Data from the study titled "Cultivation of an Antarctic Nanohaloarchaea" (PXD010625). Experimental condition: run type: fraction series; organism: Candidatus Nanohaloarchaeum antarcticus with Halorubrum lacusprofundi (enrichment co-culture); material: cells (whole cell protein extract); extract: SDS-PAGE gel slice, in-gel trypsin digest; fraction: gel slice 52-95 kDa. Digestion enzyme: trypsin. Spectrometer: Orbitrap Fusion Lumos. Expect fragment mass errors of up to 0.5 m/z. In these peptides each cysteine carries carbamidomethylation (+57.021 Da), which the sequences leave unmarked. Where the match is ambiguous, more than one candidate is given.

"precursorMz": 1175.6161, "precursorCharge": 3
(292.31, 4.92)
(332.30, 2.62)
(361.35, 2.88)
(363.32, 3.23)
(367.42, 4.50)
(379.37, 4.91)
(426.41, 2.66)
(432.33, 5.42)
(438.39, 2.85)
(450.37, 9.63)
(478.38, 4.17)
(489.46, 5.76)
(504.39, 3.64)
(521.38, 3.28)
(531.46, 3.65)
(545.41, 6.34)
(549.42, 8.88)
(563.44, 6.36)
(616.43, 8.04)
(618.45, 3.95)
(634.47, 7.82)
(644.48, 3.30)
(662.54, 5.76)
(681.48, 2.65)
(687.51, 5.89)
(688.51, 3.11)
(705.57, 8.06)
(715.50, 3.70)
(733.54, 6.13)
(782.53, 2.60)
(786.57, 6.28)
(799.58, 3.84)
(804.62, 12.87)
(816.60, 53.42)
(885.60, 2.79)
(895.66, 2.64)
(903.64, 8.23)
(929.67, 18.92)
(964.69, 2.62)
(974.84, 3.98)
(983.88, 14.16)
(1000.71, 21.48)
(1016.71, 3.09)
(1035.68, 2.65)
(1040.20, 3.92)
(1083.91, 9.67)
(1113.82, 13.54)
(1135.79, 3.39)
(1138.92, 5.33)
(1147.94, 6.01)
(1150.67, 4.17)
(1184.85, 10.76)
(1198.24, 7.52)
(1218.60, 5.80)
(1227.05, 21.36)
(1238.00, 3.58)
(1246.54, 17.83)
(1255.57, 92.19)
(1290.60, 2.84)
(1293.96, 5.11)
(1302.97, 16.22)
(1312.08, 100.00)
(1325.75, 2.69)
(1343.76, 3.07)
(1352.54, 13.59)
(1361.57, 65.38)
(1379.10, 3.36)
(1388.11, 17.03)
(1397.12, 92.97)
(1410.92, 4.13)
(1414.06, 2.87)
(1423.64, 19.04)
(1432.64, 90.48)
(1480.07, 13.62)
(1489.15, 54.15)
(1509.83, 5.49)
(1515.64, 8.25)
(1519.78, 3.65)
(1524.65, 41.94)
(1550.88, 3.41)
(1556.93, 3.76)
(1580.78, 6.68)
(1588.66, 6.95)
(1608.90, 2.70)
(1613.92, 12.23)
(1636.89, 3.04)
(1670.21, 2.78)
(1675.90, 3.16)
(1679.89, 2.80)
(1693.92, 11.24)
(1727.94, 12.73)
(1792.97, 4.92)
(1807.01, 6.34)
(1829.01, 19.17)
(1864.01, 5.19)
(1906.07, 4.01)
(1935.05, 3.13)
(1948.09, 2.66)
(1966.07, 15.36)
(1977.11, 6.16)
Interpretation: VSYQALAAVLGGTQSLHTNGKDEALALPTEQSVR
Posterior probability: 0.99
Runners-up: none close
Calculated monoisotopic mass: 3523.8271 Da; Mass error: -0.2 ppm; Share of listed intensity explained: 83%
Assigned peaks:
361.35 → y3+
489.46 → y4+
618.45 → y5+
816.60 → y7+
929.67 → y8+
1000.71 → y9+
1113.82 → y10+
1184.85 → y11+
1556.93 → y14+
1613.92 → y15+
1727.94 → y16+
1829.01 → y17+
1966.07 → y18+
983.88 → y18++
1083.91 → y20++
1147.94 → y21++
1227.05 → y23++
1255.57 → y24++
1312.08 → y25++
1361.57 → y26++
1397.12 → y27++
1432.64 → y28++
1489.15 → y29++
1524.65 → y30++
1588.66 → y31++
1670.21 → y32++
478.38 → b4+
549.42 → b5+
662.54 → b6+
733.54 → b7+
804.62 → b8+
903.64 → b9+
1016.71 → b10+
616.43 → b13++
1410.92 → y13-H2O+
1948.09 → y18-H2O+
1246.54 → y24-H2O++
1302.97 → y25-H2O++
1352.54 → y26-H2O++
1388.11 → y27-H2O++
1423.64 → y28-H2O++
1480.07 → y29-H2O++
1515.64 → y30-H2O++
332.30 → b3-H2O+
531.46 → b5-H2O+
644.48 → b6-H2O+
786.57 → b8-H2O+
885.60 → b9-H2O+
450.37 → a4+
521.38 → a5+
634.47 → a6+
705.57 → a7+